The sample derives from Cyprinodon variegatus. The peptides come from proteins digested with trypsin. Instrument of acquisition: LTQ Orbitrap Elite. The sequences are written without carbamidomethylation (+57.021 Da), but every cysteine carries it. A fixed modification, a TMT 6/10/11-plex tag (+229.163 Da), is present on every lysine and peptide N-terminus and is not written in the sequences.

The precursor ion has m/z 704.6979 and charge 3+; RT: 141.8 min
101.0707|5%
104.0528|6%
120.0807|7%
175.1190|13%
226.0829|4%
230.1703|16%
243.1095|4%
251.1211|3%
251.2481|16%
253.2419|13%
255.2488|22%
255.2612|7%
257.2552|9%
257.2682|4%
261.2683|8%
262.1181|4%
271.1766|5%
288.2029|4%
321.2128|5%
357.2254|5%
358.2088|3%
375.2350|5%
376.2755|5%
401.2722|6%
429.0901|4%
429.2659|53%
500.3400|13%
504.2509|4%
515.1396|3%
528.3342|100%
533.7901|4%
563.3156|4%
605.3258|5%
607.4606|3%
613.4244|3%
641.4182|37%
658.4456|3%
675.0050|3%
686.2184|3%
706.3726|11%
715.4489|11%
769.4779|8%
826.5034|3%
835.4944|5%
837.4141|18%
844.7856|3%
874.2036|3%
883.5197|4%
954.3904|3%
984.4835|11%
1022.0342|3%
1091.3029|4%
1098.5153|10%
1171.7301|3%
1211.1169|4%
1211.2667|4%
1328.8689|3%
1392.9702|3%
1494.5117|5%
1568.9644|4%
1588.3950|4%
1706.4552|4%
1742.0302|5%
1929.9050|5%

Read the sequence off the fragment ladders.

The precursor ion (m/z 704.6979, charge 3+) has a neutral mass of 2111.072 Da.

Starting from water plus a proton (19.018), the y series reads from the C-terminus:
y1 175.1190: +156.1012 = R
y2 288.2029: +113.0839 = L/I
y3 375.2350: +87.0321 = S
y5 605.3258: +230.0908 = possibly E + T, or M + V (order not shown)
y6 706.3726: +101.0468 = T
y7 837.4141: +131.0415 = M
y8 984.4835: +147.0694 = F
y9 1098.5153: +114.0318 = N
Remaining mass between the last y ion and MH+: 1013.56 = residues not identified by this step

b series, reading in from the N-terminus, initial value a proton (1.007):
b 429.2659: +428.2586 = possibly A + Q, after taking off the terminal +229.16 (order not shown)
b 528.3342: +99.0683 = V
b 641.4182: +113.0840 = L/I
b 769.4779: +128.0597 = Q
b 883.5197: +114.0418 = N

From b 883.5197, y 1098.5153 and the neutral mass: 131.05 = M

These singly charged ions give only part of the sequence: {428.2586}VLQNMNFMT{230.0908}SLR. L stands for leucine or isoleucine, which have the same mass.

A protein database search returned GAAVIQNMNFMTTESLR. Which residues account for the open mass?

428.2586: [+229.1629]-GAA, 428.259 by calculation
230.0908: TE, 230.090 by calculation
Calculated mass 2111.071 Da; observed 2111.072 Da.

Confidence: 99%
Peaks accounted for: imm Q 101.0707, imm M 104.0528, imm F 120.0807, y1 175.1190, whole tag 230.1703, internal-QN 243.1095, internal-NF 262.1181, y2-NH3 271.1766, y2 288.2029, y3-H2O 357.2254, y3-NH3 358.2088, y3 375.2350, a3 401.2722, b3 429.2659, a4 500.3400, b4 528.3342, y5 605.3258, a5 613.4244, b5 641.4182, y6 706.3726, b6 769.4779, y7 837.4141, b7 883.5197, y8 984.4835, y9 1098.5153